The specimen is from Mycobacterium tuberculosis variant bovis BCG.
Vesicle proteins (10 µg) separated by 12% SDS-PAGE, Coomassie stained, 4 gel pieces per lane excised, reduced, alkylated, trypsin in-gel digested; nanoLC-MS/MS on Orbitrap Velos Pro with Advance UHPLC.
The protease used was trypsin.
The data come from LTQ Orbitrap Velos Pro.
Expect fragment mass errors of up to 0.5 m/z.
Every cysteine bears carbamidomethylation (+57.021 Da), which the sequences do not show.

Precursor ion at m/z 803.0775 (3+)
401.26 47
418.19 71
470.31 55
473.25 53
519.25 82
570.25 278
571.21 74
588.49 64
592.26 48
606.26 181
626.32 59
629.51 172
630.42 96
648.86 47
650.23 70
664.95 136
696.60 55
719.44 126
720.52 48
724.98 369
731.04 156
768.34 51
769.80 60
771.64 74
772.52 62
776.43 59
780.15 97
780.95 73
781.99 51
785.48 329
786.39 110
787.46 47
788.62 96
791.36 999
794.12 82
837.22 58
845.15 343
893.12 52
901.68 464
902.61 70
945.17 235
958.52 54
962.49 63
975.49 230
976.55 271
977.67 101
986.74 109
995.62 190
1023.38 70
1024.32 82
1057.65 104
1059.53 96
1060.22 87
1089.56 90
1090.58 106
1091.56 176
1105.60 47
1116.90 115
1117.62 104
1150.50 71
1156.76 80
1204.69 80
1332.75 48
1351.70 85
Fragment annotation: 418.19: y4 | 519.25: y5 | 606.26: y6 | 719.44: y7 | 962.49: y9 | 1150.50: y11 | 626.32: y12++ | 724.98: y14++ | 1090.58: y20++ | 470.31: b4 | 958.52: b8 | 1057.65: b9 | 1156.76: b10 | 629.51: b11++ | 845.15: b15++ | 901.68: b16++ | 945.17: b17++ | 995.62: b18++ | 1024.32: b19++ | 1059.53: b20++ | 1116.90: b21++ | 401.26: y4-NH3 | 986.74: b18-H2O++ | 720.52: y7 13C
Ranked matches:
- KVIEPYDIVVTGMNELSTGADR, 0.99
Mods: none
Calculated mass: 2406.2101 Da
Precursor error: +0.2 ppm
Share of listed intensity explained: 41%
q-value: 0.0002
Protein match: Phthiocerol dimycocerosate exporter MmpL7 (mmpL7, P9WJU7)
Position in protein: 589-610